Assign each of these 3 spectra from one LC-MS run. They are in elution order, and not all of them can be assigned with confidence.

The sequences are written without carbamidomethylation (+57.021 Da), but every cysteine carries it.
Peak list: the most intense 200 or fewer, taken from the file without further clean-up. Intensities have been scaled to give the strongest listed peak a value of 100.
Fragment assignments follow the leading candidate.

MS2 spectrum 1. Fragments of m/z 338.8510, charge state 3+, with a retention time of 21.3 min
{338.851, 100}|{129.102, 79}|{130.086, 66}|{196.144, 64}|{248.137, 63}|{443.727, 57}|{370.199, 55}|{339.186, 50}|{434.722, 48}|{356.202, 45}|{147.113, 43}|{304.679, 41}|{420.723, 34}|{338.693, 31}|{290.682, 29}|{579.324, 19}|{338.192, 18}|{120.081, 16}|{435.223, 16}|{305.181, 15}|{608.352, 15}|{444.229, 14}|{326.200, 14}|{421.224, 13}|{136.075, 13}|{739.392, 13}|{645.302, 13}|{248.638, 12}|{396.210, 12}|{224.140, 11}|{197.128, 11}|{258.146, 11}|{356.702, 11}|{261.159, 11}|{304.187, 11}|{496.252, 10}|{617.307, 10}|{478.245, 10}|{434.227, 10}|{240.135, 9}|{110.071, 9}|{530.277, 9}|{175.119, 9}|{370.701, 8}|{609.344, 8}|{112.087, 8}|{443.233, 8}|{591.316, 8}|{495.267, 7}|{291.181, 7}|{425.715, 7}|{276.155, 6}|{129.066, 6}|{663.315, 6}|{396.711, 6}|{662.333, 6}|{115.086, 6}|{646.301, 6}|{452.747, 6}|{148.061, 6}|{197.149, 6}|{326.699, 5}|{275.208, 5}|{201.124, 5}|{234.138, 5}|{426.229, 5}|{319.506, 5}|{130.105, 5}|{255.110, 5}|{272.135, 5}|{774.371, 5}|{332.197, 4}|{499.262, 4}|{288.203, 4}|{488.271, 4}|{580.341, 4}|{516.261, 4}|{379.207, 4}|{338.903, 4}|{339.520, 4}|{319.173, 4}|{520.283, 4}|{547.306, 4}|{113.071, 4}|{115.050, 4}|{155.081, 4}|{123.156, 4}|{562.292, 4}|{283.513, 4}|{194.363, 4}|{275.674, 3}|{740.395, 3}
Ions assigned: none made
Putative peptide: no confident match
Observed mass: 1013.531 Da

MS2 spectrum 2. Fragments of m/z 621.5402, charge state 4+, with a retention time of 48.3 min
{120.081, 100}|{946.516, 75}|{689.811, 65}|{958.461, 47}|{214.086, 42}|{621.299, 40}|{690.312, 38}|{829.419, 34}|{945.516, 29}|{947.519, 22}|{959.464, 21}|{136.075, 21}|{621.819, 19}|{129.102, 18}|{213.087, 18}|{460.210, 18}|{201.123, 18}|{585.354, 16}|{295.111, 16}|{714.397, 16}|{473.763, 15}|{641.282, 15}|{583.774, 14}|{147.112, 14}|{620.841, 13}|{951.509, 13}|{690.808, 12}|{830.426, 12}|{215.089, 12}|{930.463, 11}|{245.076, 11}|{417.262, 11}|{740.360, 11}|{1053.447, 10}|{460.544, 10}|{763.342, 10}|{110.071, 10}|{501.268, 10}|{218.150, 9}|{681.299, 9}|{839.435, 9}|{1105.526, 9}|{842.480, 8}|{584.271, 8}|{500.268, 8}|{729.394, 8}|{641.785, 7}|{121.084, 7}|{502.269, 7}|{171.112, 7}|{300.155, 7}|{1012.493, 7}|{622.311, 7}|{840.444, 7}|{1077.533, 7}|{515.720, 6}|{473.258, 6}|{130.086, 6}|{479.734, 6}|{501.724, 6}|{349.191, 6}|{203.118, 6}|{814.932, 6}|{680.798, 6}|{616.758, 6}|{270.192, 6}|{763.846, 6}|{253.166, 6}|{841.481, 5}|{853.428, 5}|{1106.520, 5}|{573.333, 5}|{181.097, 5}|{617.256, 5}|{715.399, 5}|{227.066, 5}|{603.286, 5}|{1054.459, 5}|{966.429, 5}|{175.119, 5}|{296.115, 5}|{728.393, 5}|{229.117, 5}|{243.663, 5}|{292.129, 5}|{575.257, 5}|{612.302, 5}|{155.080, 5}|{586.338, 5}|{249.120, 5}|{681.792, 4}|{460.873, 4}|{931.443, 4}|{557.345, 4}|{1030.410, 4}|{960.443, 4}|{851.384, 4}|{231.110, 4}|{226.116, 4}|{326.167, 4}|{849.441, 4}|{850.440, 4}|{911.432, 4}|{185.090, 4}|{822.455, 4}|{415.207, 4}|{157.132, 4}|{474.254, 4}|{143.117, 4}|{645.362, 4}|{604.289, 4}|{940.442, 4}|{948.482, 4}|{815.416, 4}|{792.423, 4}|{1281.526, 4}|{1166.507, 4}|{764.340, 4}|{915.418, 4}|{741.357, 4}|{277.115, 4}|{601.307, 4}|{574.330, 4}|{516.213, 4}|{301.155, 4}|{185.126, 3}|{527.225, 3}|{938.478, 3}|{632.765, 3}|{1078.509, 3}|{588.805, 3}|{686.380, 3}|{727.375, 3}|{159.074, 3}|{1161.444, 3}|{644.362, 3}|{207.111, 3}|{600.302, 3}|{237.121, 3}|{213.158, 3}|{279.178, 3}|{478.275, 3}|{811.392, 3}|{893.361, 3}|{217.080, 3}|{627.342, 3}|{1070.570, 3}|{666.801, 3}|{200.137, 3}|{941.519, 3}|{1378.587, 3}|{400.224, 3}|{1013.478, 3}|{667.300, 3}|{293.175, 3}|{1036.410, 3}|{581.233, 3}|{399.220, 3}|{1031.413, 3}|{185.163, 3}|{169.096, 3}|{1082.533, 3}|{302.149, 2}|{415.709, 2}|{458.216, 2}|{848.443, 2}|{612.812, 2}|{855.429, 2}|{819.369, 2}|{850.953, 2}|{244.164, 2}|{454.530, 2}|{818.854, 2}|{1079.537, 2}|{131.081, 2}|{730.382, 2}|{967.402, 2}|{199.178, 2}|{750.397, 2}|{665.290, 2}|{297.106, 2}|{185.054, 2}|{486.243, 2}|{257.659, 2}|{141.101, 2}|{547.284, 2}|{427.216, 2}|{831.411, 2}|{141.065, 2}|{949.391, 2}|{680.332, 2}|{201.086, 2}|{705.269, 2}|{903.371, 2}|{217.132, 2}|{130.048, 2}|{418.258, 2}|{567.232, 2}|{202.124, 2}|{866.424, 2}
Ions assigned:
- y1 +K, 147.112
- y2 +A, 218.150
- y3 +M, 349.191
- y4 +H, 486.243
- y5 +N, 600.302
- y7 +HN, 851.384
- y8 +S(fo), 966.429
- y9 +S, 1053.447
- y9^2+, 527.225
- y10^2+ +L, 583.774
- y11^2+ +D, 641.282
- y12 +P, 1378.587
- y12^2+, 689.811
- y12^3+, 460.210
- y13^2+ +F, 763.342
- b2 +LR, 270.192
- b3 +F, 417.262
- b4^2+ +P, 257.659
- b5 +A, 585.354
- b5^2+, 293.175
- b6 +E, 714.397
- b7 +D, 829.419
- b7^2+, 415.207
- b8 +E, 958.461
- b8^2+, 479.734
- b9 +F, 1105.526
- y1-18, 129.102
- y1-17, 130.086
- y2-18, 200.137
- y2-17, 201.123
- y8-17, 949.391
- y9-17, 1036.410
- y10-17^2+, 575.257
- y11-17^2+, 632.765
- y12-18^2+, 680.798
- y12-17^2+, 681.299
- y14-18^2+, 818.854
- b2-17, 253.166
- b7-18, 811.392
- b8-18, 940.442
- a8, 930.463
- a9, 1077.533
- int PA-28, 141.101
- int PA, 169.096
- int PD-28, 185.090
- int AE, 201.086
- int PD, 213.087
- int ED-28, 217.080
- int ED-18, 227.066
- int DL, 229.117
- int ED, 245.076
- int PDLSS(fo)H, 665.290
- immonium H, 110.071
- immonium F, 120.081
- immonium F 13C, 121.084
- y2-17 13C, 202.124
- b7^2+ 13C, 415.709
- y12^3+ 13C, 460.544
- y10^2+ 13C, 584.271
- y11^2+ 13C, 641.785
- y12^2+ 13C, 690.312
- y12^2+ 13C2, 690.808
- b6 13C, 715.399
- y13^2+ 13C, 763.846
- b7 13C, 830.426
- b8 13C, 959.464
- y9 13C, 1054.459
- b9 13C, 1106.520
Putative peptide: LRFPAEDEFPDLSS(fo)HNNHMAK
Match probability: 75%
Could also be: LRFPAEDEFPDLS(fo)SHNNHMAK (15%)
The doubt is over which residue is modified.
Observed mass: 2482.132 Da

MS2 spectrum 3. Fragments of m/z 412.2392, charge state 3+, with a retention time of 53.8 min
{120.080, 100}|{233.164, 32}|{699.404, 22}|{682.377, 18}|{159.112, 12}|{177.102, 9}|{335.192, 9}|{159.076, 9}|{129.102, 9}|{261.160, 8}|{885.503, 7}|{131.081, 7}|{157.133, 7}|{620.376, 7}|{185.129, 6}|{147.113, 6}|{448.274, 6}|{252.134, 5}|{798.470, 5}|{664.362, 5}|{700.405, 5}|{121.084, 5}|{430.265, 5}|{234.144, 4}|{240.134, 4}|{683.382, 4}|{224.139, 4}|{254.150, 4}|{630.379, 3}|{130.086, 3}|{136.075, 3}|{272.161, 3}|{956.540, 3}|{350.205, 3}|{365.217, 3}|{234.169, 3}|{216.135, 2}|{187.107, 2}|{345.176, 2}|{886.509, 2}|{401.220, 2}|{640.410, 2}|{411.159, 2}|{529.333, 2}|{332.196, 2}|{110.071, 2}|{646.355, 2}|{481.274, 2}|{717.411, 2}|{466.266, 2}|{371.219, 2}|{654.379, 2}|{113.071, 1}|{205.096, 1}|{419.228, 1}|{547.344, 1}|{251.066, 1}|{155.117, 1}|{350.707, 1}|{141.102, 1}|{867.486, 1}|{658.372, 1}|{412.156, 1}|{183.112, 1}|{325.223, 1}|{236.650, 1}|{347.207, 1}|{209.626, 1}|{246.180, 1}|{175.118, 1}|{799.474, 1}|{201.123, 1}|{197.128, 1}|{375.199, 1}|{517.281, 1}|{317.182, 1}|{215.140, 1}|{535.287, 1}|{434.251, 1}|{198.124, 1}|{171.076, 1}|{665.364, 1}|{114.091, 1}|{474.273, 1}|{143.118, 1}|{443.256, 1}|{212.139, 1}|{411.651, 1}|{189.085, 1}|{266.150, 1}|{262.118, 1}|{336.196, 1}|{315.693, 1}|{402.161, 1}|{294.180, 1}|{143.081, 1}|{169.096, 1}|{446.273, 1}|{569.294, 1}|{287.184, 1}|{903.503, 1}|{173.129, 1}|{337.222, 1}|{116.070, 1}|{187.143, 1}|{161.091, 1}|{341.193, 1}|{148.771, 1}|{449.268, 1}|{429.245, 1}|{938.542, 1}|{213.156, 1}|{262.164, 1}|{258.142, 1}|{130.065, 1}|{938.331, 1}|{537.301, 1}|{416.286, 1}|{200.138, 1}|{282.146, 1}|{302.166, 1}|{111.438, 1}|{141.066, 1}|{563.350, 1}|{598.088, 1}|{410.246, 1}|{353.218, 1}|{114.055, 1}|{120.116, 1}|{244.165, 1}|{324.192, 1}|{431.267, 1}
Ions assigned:
- y1 +K, 147.113
- y2 +S, 234.144
- y3 +T, 335.192
- y4 +L, 448.274
- y5 +V, 547.344
- y6 +T(-h2o), 630.379
- y6^2+, 315.693
- y7 +S, 717.411
- b2 +FL, 261.160
- b3 +A, 332.196
- b4 +S, 419.228
- y1-18, 129.102
- y1-17, 130.086
- y2-18, 216.135
- y3-18, 317.182
- y4-18, 430.265
- y5-18, 529.333
- y7-18, 699.404
- y7-18^2+, 350.205
- y8-18, 798.470
- y9-18, 885.503
- y9-18^2+, 443.256
- y10-18, 956.540
- b4-18, 401.220
- a2, 233.164
- int AS-28, 131.081
- int AS-18, 141.066
- int ST(-h2o)-28, 143.081
- int T(-h2o)V-28, 155.117
- int LA-28, 157.133
- int AS, 159.076
- int SV-28, 159.112
- int TS-28, 161.091
- int SV-18, 169.096
- int ST(-h2o), 171.076
- int T(-h2o)V, 183.112
- int LA, 185.129
- int SV, 187.107
- int LT-28, 187.143
- int TS, 189.085
- int LT-18, 197.128
- int LT, 215.140
- int ASV-18, 240.134
- int LAS-18, 254.150
- int ASV, 258.142
- int LAS, 272.161
- int ASVS, 345.176
- immonium F, 120.080
- immonium F 13C, 121.084
- a2 13C, 234.169
- b2 13C, 262.164
- y3 13C, 336.196
- y7-18^2+ 13C, 350.707
- y4-18 13C, 431.267
- y7-18 13C, 700.405
- y8-18 13C, 799.474
- y9-18 13C, 886.509
Putative peptide: FLASVST(-h2o)VLTSK
Match probability: 40%
Could also be: FIASVST(-h2o)VLTSK (40%)
The sequence fits with Ile and with Leu.
Observed mass: 1233.696 Da

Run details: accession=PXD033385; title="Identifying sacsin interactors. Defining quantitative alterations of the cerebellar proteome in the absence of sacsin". Organisms in this study: Homo sapiens and Mus musculus. Recorded for this sample: strain: C57BL/6; material: cerebellum; genotype: Sacs knockout; extract: whole tissue lysate (8 M urea); method: Orbitrap Exploris 480. Digestion protease: trypsin. MS2 fragmentation method: HCD.